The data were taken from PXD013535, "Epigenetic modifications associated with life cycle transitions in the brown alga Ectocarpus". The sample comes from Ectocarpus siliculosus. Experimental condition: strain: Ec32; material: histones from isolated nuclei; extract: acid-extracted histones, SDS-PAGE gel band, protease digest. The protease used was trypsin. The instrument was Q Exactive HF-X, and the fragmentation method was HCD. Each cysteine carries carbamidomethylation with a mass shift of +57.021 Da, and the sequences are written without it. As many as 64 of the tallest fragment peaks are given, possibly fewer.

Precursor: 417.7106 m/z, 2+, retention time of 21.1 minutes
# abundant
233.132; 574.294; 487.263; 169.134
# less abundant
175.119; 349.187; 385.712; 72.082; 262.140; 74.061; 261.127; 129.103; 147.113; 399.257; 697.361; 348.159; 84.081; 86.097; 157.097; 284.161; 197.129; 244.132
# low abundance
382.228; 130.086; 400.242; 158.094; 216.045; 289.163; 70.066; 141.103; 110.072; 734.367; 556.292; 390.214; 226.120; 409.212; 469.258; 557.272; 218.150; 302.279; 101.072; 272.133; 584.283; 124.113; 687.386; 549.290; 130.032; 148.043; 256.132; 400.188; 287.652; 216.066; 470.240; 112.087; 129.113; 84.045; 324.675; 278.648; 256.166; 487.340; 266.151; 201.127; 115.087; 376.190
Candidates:
- M[Oxidation]ISPTNR, 0.99
Mods: oxidation on M1; Elemental formula: C33H59N11O12S; Monoisotopic mass: 833.4065 Da; Bond coverage: 6 of 6; Species: Ectocarpus siliculosus; Order taken from the database: none
Peak annotations: 70.066 -> imm(P), 74.061 -> imm(T), 86.097 -> imm(L/I), 112.087 -> imm(R-NH3), 129.113 -> imm(R), 158.094 -> y1-NH3, 175.119 -> y1, 197.129 -> b2-CH4SO, 233.132 -> a2, 244.132 -> y4++, 261.127 -> b2, 272.133 -> y2-NH3, 278.648 -> y5-H2O++, 284.161 -> b3-CH4SO, 287.652 -> y5++, 289.163 -> y2, 348.159 -> b3, 385.712 -> parent-CH4SO++, 390.214 -> y3, 469.258 -> y4-H2O, 470.240 -> y4-NH3, 487.263 -> y4, 556.292 -> y5-H2O, 557.272 -> y5-NH3, 574.294 -> y5, 687.386 -> y6